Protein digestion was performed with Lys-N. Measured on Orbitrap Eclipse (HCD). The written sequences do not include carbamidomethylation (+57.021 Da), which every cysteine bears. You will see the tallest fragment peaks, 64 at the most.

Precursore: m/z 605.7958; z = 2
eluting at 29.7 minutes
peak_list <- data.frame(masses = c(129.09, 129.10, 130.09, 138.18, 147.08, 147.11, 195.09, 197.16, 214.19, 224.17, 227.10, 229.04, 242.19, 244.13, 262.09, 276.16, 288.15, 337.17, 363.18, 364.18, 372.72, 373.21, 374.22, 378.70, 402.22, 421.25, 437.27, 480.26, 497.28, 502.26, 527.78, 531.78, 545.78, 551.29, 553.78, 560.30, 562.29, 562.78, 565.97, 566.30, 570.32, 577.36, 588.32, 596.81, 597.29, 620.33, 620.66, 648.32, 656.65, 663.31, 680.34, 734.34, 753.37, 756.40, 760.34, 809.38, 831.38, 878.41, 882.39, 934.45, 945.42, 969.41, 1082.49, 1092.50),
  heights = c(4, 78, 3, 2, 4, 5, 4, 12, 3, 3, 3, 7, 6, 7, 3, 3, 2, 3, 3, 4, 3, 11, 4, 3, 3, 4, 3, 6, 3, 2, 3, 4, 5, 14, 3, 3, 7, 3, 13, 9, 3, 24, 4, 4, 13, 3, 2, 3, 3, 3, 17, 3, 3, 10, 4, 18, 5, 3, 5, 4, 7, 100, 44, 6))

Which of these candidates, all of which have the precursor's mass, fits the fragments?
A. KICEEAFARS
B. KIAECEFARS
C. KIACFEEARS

Answer: A
Counting the matched b and y ions gives 9 for A, 5 for B and 5 for C.

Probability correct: 0.99
Annotation:
969.41	y8+
1082.49	y9+
809.38	y7+
680.34	y6+
551.29	y5+
597.29	prec-NH3++
242.19	b2+
480.26	y4+
374.22	a3+
224.17	b2-H2O+
214.19	a2+
878.41	b7+
663.31	y6-NH3+
402.22	b3+